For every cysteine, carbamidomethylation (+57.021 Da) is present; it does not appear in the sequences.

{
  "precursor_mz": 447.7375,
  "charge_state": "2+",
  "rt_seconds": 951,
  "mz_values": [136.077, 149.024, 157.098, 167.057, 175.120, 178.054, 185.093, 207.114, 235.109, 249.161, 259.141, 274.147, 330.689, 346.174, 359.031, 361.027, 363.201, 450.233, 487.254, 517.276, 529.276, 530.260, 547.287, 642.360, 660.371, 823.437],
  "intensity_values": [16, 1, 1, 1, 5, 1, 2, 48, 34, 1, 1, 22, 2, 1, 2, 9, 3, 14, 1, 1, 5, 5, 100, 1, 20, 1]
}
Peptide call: AYLPSSTR, almost certain, 99%
Calculated mass: 893.4607 Da; Error: -0.3 ppm; Explained intensity: 94%; Bond coverage: 6 of 7; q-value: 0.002; Protein match: S-layer protein (KsCSTR_09970, A0A6G7GLF5); Residues: 411-418; Species: Kuenenia stuttgartiensis; Observed mass: 893.460 Da; Termini: one end was not made by the enzyme
Peak identities: 547.287 y5, 207.114 a2, 235.109 b2, 274.147 y5++, 660.371 y6, 136.077 imm. Y, 450.233 y4, 530.260 y5-NH3, 529.276 y5-H2O, 175.120 y1, 363.201 y3, 330.689 y6++, 185.093 int. PS, 346.174 y3-NH3, 157.098 int. PS-CO, 823.437 y7, 259.141 y2-NH3, 642.360 y6-H2O

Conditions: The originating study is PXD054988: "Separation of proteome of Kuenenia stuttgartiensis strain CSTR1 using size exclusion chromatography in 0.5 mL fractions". The sample derives from Candidatus Kuenenia stuttgartensis. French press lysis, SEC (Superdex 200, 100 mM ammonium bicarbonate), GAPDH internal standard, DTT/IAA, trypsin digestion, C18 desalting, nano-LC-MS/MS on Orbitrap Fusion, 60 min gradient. Digestion of the proteins employed trypsin. Acquisition details: instrument Orbitrap Fusion, fragmentation HCD.